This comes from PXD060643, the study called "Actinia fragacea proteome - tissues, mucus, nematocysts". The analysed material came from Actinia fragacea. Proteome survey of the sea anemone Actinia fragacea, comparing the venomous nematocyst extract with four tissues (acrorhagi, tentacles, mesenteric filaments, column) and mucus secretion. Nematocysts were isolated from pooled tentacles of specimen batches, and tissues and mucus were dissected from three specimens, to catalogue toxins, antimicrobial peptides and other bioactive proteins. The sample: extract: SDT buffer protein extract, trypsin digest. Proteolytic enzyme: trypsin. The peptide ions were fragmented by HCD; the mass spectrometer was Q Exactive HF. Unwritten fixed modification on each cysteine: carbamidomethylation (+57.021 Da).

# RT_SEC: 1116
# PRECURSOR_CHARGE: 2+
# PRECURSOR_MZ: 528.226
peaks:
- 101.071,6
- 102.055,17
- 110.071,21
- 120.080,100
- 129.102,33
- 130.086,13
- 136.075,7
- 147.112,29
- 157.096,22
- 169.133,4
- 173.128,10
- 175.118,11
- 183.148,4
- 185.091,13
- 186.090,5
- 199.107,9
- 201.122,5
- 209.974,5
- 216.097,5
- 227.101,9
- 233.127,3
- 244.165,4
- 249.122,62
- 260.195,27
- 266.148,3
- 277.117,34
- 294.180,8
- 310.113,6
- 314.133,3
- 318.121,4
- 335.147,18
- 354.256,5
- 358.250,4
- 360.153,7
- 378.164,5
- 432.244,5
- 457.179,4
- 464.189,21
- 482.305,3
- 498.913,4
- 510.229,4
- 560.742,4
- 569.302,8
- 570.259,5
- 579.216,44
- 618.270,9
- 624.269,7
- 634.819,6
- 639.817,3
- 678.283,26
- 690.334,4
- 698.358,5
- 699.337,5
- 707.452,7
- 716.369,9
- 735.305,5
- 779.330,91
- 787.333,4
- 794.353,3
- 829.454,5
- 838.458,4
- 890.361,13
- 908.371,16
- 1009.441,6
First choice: FETVEDCR 98%
Mods: only the fixed ones
Calculated monoisotopic mass: 1054.4390 Da
Share of listed intensity explained: 54%
Protein: Actinia tenebrosa protease inhibitors (A0A6P8HC43)
Residues whose order the peaks leave open: E5-D6
Interpreted peaks: 120.080 -> immonium F; 779.330 -> y6; 249.122 -> a2; 579.216 -> y4; 277.117 -> b2; 678.283 -> y5; 335.147 -> y2; 102.055 -> immonium E; 908.371 -> y7; 890.361 -> y7-H2O; 175.118 -> y1; 173.128 -> internal-TV-CO; 360.153 -> b3-H2O; 378.164 -> b3; 201.122 -> internal-TV; 318.121 -> y2-NH3